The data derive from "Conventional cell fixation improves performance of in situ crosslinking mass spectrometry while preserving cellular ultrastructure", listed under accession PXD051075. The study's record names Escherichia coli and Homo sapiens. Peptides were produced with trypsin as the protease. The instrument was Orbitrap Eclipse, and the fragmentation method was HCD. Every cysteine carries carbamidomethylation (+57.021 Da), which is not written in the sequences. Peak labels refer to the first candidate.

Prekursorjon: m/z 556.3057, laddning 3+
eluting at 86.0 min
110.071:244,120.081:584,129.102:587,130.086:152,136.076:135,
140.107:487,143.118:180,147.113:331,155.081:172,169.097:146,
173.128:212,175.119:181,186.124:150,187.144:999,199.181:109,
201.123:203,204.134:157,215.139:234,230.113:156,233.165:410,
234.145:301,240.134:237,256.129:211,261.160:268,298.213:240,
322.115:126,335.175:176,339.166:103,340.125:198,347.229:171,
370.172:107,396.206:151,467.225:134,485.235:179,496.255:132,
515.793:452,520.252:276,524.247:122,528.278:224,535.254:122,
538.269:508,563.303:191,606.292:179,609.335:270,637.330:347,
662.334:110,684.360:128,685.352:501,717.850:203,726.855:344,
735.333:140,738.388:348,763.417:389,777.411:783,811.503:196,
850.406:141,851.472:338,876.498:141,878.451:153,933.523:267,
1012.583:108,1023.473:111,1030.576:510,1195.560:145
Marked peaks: 147.11 = y1 +K; 234.15 = y2 +S; 347.23 = y3 +L; 563.30 = y5 +TD; 763.42 = y7 +SI; 876.50 = y8 +I; 933.52 = y9 +G; 1030.58 = y10 +P; 515.79 = y10^2; 685.35 = y13^2 +SDH; 777.41 = y14^2 +K[Propionyl]; 298.21 = b2 +IK[Propionyl]; 637.33 = b5 +SDH; 396.21 = b7^2 +PG; 129.10 = y1-18; 130.09 = y1-17; 609.34 = a5; 322.12 = int SDH-18; 340.13 = int SDH; 524.25 = int K[Propionyl]SDH; 110.07 = Imm-H
Candidates:
1) IK[Propionyl]SDHPGISITDLSK 90%
Molecular formula: C73H123N19O25 | Theoretical neutral mass: 1665.8938 Da | Precursor error: +0.9 ppm | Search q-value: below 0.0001 | Order not shown by the fragments: S3-H5, S9-I10, T11-D12